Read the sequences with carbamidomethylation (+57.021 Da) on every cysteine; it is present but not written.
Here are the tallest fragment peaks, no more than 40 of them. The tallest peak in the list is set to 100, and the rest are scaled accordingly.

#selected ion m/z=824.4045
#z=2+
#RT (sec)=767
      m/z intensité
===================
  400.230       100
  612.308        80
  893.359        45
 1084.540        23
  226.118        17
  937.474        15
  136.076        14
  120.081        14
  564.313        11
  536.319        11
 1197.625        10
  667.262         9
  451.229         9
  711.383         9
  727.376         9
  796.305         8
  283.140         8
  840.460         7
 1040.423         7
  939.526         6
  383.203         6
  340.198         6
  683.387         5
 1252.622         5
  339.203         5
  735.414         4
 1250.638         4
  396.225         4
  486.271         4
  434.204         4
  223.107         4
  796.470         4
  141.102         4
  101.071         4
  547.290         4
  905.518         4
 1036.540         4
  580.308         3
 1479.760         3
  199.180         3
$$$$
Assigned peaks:
  735.414 y6
  905.518 y8
  1250.638 y11
  223.107 a2
  120.081 Imm-F
  136.076 Imm-Y
Interpretation: SYFSEEGIGYNIIR 60%
Neutral mass: 1646.794 Da
Probable co-eluting peptide: IISEHFLVEDSYFPENMCSR/3 at m/z 825.04, with b5 580.308, y5 667.262, b6 727.376, y6 796.305, b7 840.460, y7 893.359, b8 939.526, y8 1040.423

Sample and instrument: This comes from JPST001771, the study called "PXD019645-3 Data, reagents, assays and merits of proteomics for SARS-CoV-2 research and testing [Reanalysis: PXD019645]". Enzyme: trypsin. The peptides were measured on Orbitrap Fusion Lumos.